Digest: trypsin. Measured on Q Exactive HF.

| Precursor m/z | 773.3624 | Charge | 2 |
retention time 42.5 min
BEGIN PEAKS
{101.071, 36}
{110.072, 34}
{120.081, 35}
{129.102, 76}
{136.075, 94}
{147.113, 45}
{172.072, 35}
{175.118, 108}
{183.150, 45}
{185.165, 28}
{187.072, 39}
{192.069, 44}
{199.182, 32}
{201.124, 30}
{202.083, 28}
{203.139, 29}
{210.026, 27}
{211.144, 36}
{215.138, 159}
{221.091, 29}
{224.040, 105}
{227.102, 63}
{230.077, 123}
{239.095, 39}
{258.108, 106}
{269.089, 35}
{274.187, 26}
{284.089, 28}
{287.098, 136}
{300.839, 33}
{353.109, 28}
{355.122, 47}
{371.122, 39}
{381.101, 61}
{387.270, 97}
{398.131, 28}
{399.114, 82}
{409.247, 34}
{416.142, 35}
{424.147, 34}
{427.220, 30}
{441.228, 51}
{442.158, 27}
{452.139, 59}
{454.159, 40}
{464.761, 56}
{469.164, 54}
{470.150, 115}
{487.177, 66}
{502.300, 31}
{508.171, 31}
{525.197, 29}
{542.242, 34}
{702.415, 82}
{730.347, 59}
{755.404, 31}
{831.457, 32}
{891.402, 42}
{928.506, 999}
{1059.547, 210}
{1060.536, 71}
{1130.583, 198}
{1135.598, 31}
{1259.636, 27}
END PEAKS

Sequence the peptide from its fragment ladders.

The precursor, m/z 773.3624 with charge state 2+, has neutral mass 1544.710 Da.

y ions in order from the C-terminus, measured from water plus a proton (19.018):
y1 175.118: +156.100 = R
y2 274.187: +99.069 = V
y3 387.270: +113.083 = L/I
y4 502.300: +115.030 = D
y6 702.415: +200.115 = possibly L/I + S, or T + V
y7 831.457: +129.042 = E
y8 928.506: +97.049 = P
y9 1059.547: +131.041 = M
y10 1130.583: +71.036 = A
y11 1259.636: +129.053 = E
Step from the final y ion to the whole peptide (MH+): 286.08 = a stretch of undetermined residues

b series, read from the N-terminus, beginning at a proton (1.007):
b2 230.077: +229.070 = possibly D + N
b3 287.098: +57.021 = G
b4 416.142: +129.044 = E
b5 487.177: +71.035 = A

What the steps support is [gap 229.070]GEAMPE[gap 200.115]DLVR; they leave the rest open. Any L could be I.

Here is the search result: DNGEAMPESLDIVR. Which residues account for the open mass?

229.070 = DN (calculated 229.070)
200.115 = SL (calculated 200.116)
The whole peptide comes to 1544.714 Da, against 1544.710 measured.

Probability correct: 99%
Interpreted peaks: 175.118 (y1) | 274.187 (y2) | 387.270 (y3) | 502.300 (y4) | 702.415 (y6) | 831.457 (y7) | 928.506 (y8) | 464.761 (y8++) | 1059.547 (y9) | 1130.583 (y10) | 1259.636 (y11) | 230.077 (b2) | 287.098 (b3) | 416.142 (b4) | 487.177 (b5) | 269.089 (b3-H2O) | 398.131 (b4-H2O) | 399.114 (b4-NH3) | 469.164 (b5-H2O) | 470.150 (b5-NH3) | 202.083 (a2) | 172.072 (int. NG) | 187.072 (int. GE) | 201.124 (int. SL) | 227.102 (int. PE) | 258.108 (int. GEA) | 427.220 (int. PESL) | 542.242 (int. PESLD)